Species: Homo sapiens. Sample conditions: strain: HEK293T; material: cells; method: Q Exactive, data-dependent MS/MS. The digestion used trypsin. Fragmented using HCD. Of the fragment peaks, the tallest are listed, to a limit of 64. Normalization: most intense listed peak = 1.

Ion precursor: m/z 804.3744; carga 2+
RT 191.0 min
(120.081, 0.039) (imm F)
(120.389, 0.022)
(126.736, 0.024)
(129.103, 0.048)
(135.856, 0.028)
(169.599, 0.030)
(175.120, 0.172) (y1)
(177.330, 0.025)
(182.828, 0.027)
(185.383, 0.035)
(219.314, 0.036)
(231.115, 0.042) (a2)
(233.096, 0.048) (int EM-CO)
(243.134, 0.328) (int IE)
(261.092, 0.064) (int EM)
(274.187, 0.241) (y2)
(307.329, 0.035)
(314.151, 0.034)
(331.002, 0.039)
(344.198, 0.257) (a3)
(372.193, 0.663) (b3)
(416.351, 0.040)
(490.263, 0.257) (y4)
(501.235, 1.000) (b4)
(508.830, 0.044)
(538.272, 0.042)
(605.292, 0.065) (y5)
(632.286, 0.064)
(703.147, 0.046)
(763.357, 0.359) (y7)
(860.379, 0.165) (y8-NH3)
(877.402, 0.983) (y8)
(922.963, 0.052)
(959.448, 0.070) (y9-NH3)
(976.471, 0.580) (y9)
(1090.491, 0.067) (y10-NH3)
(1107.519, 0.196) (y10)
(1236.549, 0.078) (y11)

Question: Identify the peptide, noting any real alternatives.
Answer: [Gln->pyro-Glu]-QFIEMVNGTDSEVR (near certain, 99%)

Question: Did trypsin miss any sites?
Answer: No, none.

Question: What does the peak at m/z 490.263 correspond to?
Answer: The ion y4 accounts for m/z 490.263: the last 4 residues (SEVR), charge 1+.

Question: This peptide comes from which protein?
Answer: Ran-binding protein 9 (RANBP9, Q96S59), residues 448 to 461.

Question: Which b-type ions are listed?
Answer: b3 and b4.